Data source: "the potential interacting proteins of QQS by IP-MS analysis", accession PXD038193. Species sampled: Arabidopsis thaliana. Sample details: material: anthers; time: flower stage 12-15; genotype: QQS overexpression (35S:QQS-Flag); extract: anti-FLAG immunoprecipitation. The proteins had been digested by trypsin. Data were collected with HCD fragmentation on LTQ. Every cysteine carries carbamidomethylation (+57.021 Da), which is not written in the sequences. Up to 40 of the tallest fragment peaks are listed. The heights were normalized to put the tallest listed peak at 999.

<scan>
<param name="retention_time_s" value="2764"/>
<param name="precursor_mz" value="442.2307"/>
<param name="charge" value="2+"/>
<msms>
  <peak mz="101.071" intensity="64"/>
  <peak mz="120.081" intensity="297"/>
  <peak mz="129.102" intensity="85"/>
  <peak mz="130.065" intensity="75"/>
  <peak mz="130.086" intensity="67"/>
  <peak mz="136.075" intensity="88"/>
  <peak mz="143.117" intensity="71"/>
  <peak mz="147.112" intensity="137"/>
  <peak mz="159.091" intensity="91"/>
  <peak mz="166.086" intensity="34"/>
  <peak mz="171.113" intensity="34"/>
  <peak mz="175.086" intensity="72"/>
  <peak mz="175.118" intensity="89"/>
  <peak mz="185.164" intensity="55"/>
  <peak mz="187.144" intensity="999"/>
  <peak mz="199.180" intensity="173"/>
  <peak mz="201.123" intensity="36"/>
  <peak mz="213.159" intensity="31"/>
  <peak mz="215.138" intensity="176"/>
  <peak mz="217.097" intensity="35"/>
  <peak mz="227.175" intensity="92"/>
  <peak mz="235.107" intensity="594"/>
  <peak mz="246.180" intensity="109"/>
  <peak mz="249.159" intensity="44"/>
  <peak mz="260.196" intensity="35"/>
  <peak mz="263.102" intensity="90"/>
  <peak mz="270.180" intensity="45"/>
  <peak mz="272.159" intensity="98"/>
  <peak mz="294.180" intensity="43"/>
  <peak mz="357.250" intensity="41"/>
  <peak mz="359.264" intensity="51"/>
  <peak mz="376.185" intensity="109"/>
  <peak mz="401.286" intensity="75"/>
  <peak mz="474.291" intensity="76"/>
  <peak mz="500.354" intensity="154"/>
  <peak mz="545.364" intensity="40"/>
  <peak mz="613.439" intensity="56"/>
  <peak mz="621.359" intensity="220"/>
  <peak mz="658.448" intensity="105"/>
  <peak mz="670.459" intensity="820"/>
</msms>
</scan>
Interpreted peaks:
mz,ion
147.112,y1
246.180,y2
359.264,y3
474.291,y4
621.359,y5
263.102,b2
129.102,y1-18
130.086,y1-17
235.107,a2
376.185,internal FDI
120.081,F immonium
Proposed peptides:
- DFFDIVK (99%)
Elemental formula: C43H62N8O12
Calculated monoisotopic mass: 882.4487 Da
Precursor error: -2.1 ppm
Share of listed intensity explained: 33%
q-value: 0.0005
Order not fixed by the main ion series: D1-F2
Looks chimeric with: TLGLVLLR (2+), giving y1 175.118, b2 215.138, b3 272.159, y3 401.286, y4 500.354, y5 613.439, y6 670.459